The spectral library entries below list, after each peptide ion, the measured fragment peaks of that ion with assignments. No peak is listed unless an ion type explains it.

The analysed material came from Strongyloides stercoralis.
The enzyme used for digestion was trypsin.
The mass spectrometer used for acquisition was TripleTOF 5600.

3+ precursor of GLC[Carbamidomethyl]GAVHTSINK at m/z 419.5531
[110.071] 3 <H immonium>
[129.102] 7 <y1-H2O>
[130.086] 3 <y1-NH3>
[133.043] 7 <C(cam) immonium>
[143.118] 38 <a2>
[147.112] 4 <y1>
[171.114] 11 <b2>
[218.061] 4 <C[Carbamidomethyl]G internal>
[237.134] 2 <VH internal>
[244.128] 4 <y2-NH3>
[261.159] 7 <y2>
[289.098] 20 <C[Carbamidomethyl]GA internal>
[331.146] 5 <b3>
[362.852] 7 <y10+++>
[365.195] 3 <GAVH internal>
[374.238] 2 <y3>
[388.161] 3 <b4>
[461.275] 8 <y4>
[534.767] 5 <y10-H2O++>
[535.265] 12 <y10-NH3++>
[562.309] 9 <y5>
[699.378] 15 <y6>
[798.451] 2 <y7>
[869.492] 2 <y8>
[908.491] 4 <y9-H2O>
[926.511] 21 <y9>
[1086.544] 100 <y10>
[1199.617] 4 <y11>
[1256.644] 12 <p>
Chance of being right: 99%

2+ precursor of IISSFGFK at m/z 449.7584
[120.081] 5 <F immonium>
[129.103] 3 <y1-H2O>
[130.086] 2 <y1-NH3>
[147.113] 3 <y1>
[199.181] 21 <a2>
[201.122] 1 <IS internal>
[227.176] 10 <b2>
[235.108] 1 <SF internal>
[292.133] 2 <SFG internal>
[294.185] 4 <y2>
[351.206] 7 <y3>
[498.279] 4 <y4>
[585.311] 5 <y5>
[672.333] 100 <y6>
[785.420] 31 <y7>
[898.508] 6 <p>
Chance of being right: 99%

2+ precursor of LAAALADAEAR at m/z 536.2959
[115.088] 1 <AA-CO internal>
[143.081] 3 <AA internal>
[157.133] 14 <a2>
[175.119] 3 <y1>
[185.129] 22 <b2>
[214.119] 5 <AAA internal>
[229.130] 2 <y2-NH3>
[246.158] 11 <y2>
[256.166] 34 <b3>
[258.108] 1 <ADA internal>
[299.207] 12 <a4>
[300.157] 2 <LAD internal>
[316.117] 1 <DAE internal>
[327.205] 25 <b4>
[375.198] 3 <y3>
[387.151] 2 <ADAE internal>
[412.295] 7 <a5>
[429.210] 2 <y4-NH3>
[440.288] 9 <b5>
[446.238] 21 <y4>
[483.331] 2 <a6>
[511.328] 4 <b6>
[561.266] 36 <y5>
[632.303] 100 <y6>
[728.362] 1 <y7-NH3>
[745.386] 56 <y7>
[816.424] 52 <y8>
[869.450] 2 <y9-H2O>
[887.461] 79 <y9>
[958.499] 23 <y10>
Chance of being right: 99%

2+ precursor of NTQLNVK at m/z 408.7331
[129.102] 29 <y1-H2O>
[147.113] 32 <y1>
[188.105] 27 <a2>
[216.099] 38 <b2>
[246.186] 35 <y2>
[360.229] 54 <y3>
[473.306] 100 <y4>
[584.346] 62 <y5-NH3>
[601.365] 78 <y5>
[670.346] 18 <b6>
[702.415] 27 <y6>
[816.458] 70 <p>
Chance of being right: 99%